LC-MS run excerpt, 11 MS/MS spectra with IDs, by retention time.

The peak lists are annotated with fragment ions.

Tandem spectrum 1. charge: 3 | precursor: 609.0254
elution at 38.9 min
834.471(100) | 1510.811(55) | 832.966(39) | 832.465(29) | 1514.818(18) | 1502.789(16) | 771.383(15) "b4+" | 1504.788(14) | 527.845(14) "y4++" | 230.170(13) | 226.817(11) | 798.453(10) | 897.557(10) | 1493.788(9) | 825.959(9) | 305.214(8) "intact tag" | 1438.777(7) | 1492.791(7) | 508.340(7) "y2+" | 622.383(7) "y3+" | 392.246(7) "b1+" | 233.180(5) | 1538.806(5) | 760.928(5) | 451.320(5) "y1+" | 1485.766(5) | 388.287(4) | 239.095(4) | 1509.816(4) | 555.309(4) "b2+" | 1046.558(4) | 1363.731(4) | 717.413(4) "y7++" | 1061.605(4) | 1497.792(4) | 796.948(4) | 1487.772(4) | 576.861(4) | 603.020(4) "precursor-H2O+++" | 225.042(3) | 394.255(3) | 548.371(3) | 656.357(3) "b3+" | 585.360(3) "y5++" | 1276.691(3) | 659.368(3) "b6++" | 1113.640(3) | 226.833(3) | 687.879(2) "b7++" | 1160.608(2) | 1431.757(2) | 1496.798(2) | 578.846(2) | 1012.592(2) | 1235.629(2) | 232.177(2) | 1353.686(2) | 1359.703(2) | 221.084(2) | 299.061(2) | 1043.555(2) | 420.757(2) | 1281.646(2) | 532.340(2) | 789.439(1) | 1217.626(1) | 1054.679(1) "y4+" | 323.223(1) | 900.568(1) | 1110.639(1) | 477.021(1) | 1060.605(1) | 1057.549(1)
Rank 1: [TMTpro]-SYTDK[TMTpro]NGK[TMTpro] (prob. 90%)
Modifications: a TMTpro tag on the N-terminus, a TMTpro tag on K5 and a TMTpro tag on K8

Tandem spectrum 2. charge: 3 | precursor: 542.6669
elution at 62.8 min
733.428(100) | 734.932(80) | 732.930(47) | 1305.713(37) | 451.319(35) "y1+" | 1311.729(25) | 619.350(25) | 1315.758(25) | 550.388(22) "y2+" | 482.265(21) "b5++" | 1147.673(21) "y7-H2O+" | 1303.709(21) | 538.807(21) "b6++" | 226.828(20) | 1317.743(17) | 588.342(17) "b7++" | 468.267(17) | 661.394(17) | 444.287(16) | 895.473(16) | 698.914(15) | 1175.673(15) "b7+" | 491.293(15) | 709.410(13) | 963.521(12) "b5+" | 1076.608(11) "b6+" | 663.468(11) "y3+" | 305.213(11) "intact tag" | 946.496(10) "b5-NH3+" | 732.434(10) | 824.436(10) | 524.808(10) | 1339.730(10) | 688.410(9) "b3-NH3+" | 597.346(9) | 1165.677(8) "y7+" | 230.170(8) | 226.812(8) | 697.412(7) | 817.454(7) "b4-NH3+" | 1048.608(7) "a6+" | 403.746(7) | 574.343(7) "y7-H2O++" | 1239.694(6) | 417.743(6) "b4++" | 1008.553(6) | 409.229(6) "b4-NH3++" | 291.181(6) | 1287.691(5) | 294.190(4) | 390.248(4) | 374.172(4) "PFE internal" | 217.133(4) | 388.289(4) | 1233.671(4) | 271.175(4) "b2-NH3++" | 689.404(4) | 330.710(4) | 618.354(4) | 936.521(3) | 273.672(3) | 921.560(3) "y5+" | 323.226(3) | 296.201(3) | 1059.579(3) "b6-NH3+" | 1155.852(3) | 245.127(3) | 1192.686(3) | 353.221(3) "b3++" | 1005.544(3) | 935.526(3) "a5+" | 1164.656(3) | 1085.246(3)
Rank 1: [TMTpro]-RPFEELVK[TMTpro] (prob. 99%)
Modifications: a TMTpro tag on the N-terminus and a TMTpro tag on K8

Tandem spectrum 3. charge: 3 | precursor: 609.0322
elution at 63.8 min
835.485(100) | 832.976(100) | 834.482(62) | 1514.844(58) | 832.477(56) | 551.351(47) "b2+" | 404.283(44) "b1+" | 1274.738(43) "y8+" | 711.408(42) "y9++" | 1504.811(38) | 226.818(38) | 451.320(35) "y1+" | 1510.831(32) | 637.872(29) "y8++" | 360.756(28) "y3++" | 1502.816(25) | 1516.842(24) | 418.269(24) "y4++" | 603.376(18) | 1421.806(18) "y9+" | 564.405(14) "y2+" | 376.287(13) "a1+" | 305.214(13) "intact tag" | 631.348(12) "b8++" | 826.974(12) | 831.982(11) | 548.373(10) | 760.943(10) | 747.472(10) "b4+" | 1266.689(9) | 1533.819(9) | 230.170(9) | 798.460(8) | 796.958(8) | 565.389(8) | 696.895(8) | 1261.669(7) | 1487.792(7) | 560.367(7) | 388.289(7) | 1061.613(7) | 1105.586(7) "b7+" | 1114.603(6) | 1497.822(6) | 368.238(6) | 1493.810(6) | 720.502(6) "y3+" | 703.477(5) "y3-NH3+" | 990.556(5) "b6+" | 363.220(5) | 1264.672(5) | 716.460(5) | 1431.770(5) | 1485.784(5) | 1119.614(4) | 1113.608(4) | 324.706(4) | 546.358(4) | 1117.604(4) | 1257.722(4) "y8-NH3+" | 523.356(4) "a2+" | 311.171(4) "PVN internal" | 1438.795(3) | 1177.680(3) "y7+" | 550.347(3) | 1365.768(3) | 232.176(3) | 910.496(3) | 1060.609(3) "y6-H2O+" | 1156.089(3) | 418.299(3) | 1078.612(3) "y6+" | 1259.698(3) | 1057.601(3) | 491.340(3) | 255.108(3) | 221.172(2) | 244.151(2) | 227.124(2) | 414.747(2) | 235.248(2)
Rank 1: [TMTpro]-VFPVNEDRLK[TMTpro] (prob. 99%)
Modifications: a TMTpro tag on the N-terminus and a TMTpro tag on K10

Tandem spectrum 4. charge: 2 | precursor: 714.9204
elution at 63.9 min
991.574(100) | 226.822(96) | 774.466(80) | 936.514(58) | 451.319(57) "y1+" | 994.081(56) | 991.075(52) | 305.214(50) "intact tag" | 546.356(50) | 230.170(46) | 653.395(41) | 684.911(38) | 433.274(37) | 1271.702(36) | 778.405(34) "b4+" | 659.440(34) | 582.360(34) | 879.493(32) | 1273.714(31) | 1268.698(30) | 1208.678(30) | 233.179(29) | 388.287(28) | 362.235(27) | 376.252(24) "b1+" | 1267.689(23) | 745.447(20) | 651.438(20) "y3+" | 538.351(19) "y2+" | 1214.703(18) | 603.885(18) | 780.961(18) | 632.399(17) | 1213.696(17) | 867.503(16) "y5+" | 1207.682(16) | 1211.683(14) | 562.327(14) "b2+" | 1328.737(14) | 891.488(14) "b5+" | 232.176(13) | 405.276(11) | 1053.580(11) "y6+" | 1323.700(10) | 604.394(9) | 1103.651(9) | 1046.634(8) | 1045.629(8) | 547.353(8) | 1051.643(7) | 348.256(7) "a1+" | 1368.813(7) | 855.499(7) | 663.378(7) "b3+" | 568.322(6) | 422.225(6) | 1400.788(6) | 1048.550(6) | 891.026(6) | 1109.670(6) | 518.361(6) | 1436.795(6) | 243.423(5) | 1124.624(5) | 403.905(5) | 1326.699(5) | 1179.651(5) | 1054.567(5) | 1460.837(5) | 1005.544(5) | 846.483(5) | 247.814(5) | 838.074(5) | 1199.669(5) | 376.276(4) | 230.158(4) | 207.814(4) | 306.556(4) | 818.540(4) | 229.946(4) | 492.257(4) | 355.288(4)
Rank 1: [TMTpro]-AWTDISK[TMTpro] (prob. 90%)
Modifications: a TMTpro tag on the N-terminus and a TMTpro tag on K7
Likely co-fragmented peptide: [TMTpro]-GALLDK[TMTpro]GPEAMK[TMTpro], charge 3, m/z 714.76; its peaks: b2+ 433.274, b3+ 546.356, y2+ 582.360, y3+ 653.395, b4+ 659.440, b5+ 774.466, y5+ 879.493, y6+ 936.514, y7+ 1368.813

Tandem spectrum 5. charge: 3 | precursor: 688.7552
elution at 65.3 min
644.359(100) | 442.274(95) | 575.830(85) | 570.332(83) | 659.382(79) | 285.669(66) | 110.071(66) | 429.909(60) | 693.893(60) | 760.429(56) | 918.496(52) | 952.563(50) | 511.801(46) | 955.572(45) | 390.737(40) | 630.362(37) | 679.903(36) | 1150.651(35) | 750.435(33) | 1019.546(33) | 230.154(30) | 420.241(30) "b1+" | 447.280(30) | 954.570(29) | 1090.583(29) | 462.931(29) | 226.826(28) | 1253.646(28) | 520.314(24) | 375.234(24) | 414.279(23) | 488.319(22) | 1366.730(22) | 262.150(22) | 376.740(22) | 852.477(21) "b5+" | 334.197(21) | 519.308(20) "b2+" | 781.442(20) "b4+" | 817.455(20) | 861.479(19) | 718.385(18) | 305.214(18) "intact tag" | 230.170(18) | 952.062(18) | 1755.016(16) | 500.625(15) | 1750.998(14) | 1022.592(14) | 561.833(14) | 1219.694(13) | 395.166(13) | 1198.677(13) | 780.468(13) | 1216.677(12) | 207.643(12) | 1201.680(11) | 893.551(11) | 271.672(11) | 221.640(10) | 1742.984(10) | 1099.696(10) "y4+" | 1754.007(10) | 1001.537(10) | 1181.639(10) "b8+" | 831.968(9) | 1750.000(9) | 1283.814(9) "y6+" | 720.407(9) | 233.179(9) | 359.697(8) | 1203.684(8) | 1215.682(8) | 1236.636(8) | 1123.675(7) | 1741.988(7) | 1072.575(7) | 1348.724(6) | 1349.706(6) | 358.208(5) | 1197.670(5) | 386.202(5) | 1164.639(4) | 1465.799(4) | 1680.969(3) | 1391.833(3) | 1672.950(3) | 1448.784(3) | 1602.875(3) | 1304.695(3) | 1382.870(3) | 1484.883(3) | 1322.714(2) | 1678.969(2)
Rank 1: [TMTpro]-DVYVAITDK[TMTpro]K[TMTpro] (prob. 90%)
Modifications: a TMTpro tag on the N-terminus, a TMTpro tag on K9 and a TMTpro tag on K10
Likely co-fragmented peptide: [TMTpro]-HQPLLEQHVLYATGTTGNLISR, charge 4, m/z 688.88; its peaks: y2+ 262.150, y3+ 375.234, y4+ 488.319, b2+ 570.332, y6+ 659.382, y7+ 760.429, b4+ 780.468, y8+ 861.479, b5+ 893.551, y9+ 918.496, y10+ 1019.546, b6+ 1022.592, y11+ 1090.583, b7+ 1150.651, y12+ 1253.646, y13+ 1366.730, y14+ 1465.799

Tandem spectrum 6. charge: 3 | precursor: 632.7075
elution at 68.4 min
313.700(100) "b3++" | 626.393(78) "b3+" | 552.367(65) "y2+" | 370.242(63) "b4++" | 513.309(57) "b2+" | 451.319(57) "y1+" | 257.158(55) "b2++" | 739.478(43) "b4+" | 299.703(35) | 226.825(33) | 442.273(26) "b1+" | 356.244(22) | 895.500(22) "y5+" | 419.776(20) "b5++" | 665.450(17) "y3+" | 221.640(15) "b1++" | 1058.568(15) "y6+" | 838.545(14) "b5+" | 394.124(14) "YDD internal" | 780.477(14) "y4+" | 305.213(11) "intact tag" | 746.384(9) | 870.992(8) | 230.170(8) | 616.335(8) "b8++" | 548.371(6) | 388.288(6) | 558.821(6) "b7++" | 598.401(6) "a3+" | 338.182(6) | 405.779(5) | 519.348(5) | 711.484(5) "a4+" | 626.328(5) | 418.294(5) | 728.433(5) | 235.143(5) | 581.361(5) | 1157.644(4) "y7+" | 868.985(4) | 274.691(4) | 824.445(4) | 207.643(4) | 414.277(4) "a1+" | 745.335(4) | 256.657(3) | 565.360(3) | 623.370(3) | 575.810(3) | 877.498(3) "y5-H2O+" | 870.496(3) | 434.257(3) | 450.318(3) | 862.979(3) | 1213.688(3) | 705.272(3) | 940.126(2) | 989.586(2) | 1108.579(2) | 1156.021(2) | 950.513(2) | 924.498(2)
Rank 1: [TMTpro]-HALIVYDDLTK[TMTpro] (prob. 99%)
Modifications: a TMTpro tag on the N-terminus and a TMTpro tag on K11

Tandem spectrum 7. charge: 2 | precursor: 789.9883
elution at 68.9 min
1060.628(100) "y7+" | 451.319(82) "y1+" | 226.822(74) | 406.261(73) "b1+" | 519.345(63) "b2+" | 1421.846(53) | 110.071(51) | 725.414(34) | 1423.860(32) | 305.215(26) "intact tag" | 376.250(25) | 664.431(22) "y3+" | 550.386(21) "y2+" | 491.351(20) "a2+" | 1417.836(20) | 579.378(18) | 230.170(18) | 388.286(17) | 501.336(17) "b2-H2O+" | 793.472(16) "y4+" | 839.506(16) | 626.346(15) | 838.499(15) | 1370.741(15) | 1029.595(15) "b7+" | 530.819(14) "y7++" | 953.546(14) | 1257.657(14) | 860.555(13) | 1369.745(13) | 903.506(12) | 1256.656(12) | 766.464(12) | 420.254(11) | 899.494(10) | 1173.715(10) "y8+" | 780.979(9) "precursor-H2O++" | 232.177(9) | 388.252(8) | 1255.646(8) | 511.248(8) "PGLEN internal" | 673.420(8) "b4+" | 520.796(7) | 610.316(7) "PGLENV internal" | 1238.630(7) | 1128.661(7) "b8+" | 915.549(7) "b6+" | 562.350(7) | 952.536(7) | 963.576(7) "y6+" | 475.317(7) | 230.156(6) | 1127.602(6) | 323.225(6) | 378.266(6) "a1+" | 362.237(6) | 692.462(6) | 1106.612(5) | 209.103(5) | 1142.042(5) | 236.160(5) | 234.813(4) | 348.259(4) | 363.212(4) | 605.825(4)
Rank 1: [TMTpro]-TIPGLENVK[TMTpro] (prob. 99%)
Modifications: a TMTpro tag on the N-terminus and a TMTpro tag on K9

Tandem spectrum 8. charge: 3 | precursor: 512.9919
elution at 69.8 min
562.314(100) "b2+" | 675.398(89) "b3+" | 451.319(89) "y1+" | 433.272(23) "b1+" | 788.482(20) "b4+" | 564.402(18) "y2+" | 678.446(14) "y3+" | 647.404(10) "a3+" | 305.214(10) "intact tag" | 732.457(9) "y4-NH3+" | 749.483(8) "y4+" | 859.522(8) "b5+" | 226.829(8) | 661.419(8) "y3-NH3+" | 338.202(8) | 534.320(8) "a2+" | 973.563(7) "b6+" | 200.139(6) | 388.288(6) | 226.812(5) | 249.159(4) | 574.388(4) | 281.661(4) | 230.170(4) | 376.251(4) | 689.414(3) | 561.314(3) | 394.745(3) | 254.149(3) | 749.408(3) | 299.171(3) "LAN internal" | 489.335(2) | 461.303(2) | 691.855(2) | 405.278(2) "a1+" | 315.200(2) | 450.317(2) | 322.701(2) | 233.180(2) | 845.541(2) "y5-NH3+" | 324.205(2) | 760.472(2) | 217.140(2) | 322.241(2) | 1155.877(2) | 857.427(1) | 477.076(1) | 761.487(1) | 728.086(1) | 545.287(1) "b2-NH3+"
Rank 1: [TMTpro]-QELLANIK[TMTpro] (prob. 99%)
Modifications: a TMTpro tag on the N-terminus and a TMTpro tag on K8

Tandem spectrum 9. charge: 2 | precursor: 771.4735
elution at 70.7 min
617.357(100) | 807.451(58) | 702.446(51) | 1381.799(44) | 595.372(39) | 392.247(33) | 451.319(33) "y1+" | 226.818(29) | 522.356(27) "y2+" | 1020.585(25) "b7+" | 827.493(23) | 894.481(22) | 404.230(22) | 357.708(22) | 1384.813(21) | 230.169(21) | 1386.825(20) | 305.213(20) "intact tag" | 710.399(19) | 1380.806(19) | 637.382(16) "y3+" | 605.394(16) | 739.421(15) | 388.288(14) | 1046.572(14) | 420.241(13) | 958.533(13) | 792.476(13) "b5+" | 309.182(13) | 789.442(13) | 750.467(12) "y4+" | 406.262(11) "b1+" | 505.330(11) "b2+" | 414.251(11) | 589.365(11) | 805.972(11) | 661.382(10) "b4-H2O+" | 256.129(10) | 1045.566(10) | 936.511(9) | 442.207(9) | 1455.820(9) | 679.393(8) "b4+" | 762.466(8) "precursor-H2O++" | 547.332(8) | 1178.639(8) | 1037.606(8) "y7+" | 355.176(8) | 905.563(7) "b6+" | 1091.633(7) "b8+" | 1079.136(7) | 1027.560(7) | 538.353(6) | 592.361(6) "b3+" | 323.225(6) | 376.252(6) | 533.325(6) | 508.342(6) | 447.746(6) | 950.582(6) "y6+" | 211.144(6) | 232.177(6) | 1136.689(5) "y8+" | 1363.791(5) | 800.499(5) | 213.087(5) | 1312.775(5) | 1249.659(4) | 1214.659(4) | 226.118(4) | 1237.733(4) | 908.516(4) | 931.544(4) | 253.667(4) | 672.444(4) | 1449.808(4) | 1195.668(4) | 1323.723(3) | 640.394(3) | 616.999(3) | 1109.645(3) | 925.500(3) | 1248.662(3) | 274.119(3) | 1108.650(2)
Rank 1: [TMTpro]-TVSSLLDAK[TMTpro] (prob. 99%)
Modifications: a TMTpro tag on the N-terminus and a TMTpro tag on K9
Likely co-fragmented peptide: [TMTpro]-DIQQFIEK[TMTpro]PPGK[TMTpro], charge 3, m/z 771.46; its peaks: y2+ 508.342, b2+ 533.325, y3+ 605.394, y4+ 702.446, b4+ 789.442, b5+ 936.511, b7+ 1178.639

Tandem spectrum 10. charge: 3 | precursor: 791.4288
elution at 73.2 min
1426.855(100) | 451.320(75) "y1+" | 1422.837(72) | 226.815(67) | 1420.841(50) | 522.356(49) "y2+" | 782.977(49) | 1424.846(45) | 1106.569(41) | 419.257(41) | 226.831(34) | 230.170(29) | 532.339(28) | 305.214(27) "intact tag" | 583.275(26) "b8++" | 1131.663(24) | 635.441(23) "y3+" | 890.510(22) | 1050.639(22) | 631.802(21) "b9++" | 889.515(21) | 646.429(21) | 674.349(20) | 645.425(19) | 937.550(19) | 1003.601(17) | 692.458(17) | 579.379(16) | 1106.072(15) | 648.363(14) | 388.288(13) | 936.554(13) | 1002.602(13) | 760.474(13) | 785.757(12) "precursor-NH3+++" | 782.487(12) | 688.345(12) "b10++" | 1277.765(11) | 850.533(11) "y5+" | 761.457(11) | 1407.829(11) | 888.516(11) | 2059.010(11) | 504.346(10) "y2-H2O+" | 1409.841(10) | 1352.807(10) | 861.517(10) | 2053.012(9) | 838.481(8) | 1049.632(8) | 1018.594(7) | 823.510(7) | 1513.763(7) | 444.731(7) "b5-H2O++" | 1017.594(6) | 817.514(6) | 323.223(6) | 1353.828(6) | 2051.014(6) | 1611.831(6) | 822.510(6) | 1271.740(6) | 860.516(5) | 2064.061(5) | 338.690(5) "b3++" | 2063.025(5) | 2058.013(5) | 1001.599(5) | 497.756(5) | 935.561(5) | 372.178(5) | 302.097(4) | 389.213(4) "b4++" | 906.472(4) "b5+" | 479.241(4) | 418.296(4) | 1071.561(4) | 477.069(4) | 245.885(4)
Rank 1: [TMTpro]-FSHTESDGPLFSQLAK[TMTpro] (prob. 99%)
Modifications: a TMTpro tag on the N-terminus and a TMTpro tag on K16
Likely co-fragmented peptide: [TMTpro]-NILNELQK[TMTpro], charge 2, m/z 790.49; its peaks: b2+ 532.339, y2+ 579.379, b3+ 645.425, y3+ 692.458, b5+ 888.516, b6+ 1001.599

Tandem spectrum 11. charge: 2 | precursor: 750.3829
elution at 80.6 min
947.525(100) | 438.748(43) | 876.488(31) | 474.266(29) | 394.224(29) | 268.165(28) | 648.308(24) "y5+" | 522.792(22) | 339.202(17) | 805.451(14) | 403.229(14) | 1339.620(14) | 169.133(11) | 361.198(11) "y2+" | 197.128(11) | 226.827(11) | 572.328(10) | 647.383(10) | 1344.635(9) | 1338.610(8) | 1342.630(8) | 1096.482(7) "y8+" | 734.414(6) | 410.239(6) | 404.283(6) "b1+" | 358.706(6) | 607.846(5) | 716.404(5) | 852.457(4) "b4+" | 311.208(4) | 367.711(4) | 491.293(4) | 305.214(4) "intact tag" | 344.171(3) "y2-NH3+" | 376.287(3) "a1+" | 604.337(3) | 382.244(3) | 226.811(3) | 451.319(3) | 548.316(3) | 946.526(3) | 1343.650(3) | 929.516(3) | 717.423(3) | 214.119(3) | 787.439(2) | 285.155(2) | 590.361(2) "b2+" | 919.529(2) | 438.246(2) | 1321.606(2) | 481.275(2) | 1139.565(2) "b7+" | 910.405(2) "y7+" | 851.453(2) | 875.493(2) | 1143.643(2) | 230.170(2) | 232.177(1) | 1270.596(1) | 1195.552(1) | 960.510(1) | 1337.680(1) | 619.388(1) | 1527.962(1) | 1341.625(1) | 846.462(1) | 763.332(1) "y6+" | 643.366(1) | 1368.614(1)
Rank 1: [TMTpro]-VWFDGTEWR (prob. 90%)
Modifications: a TMTpro tag on the N-terminus

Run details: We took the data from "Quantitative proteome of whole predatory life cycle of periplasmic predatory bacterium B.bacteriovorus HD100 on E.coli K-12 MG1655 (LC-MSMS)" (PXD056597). The sample originates from Bdellovibrio bacteriovorus HD100. enzyme=trypsin. The data come from Orbitrap Fusion Lumos.